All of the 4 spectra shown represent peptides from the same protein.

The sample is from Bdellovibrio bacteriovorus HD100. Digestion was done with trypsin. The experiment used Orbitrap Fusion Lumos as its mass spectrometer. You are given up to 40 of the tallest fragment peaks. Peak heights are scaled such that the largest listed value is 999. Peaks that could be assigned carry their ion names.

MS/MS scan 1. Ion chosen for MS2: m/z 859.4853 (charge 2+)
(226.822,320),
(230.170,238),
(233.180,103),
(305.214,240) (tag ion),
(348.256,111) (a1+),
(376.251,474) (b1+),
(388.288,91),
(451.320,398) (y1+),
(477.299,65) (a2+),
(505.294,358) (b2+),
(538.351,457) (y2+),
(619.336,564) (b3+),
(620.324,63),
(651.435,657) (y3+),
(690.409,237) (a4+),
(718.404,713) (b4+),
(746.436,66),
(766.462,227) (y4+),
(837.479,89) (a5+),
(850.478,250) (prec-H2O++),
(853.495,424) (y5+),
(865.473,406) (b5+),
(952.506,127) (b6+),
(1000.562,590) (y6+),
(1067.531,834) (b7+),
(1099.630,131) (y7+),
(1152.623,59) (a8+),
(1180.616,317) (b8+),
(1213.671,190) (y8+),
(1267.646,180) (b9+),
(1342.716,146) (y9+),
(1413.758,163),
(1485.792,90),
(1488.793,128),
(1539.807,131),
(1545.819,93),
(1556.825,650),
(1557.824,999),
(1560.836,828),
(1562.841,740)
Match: [+304.2071]-AENVFSDLSK[+304.2071], probability 0.99

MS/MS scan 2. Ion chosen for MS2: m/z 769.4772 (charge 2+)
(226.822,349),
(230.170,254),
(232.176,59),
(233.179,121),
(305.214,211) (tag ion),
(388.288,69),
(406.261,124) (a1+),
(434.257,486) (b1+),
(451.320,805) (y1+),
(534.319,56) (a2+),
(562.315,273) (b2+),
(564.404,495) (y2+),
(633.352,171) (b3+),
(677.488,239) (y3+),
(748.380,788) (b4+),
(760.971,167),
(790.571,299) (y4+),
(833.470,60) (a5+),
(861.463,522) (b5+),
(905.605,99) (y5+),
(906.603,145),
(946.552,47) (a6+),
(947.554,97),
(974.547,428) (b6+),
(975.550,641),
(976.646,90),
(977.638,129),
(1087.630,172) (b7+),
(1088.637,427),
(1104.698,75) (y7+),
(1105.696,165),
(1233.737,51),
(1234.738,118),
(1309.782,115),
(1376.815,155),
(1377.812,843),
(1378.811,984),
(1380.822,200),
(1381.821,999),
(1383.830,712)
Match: [+304.2071]-EQADLLLK[+304.2071], probability 0.99

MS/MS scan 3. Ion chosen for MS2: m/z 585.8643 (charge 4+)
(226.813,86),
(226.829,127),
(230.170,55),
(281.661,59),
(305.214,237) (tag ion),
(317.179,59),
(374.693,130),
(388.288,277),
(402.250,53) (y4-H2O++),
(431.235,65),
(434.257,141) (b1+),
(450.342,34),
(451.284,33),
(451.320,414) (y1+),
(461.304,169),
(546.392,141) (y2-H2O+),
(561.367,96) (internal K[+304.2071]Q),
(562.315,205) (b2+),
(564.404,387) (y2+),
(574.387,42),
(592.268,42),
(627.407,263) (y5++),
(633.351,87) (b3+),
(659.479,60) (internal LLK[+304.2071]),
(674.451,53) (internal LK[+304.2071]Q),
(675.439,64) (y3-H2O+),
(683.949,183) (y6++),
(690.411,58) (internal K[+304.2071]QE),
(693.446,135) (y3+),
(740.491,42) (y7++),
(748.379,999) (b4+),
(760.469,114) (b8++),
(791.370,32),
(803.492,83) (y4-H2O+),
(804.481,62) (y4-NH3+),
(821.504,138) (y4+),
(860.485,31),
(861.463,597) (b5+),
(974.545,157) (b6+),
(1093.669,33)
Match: [+304.2071]-EQADLLLK[+304.2071]QELK[+304.2071], probability 0.99

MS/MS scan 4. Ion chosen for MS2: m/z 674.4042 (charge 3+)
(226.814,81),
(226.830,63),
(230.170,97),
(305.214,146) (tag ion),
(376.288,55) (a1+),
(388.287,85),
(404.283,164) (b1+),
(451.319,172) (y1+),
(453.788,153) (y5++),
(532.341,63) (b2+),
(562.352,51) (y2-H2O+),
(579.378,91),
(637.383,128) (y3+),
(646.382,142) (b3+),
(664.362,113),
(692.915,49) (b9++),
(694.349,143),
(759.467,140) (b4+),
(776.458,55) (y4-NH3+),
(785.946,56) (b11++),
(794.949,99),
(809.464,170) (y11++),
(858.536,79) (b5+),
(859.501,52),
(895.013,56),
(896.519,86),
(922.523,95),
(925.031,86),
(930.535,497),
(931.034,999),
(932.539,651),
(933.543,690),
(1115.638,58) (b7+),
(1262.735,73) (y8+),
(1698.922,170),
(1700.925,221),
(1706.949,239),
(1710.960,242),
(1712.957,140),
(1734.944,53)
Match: [+304.2071]-VQNIVQELRGEK[+304.2071], probability 0.99

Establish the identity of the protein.
Transcription termination/antitermination protein NusA (nusA, Q6MMS7).

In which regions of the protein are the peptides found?
AENVFSDLSK (2-11), VQNIVQELRGEK (264-275), EQADLLLK (444-451), EQADLLLKQELK (444-455).

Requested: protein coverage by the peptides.
The covered part amounts to 34 of 462 residues (7%).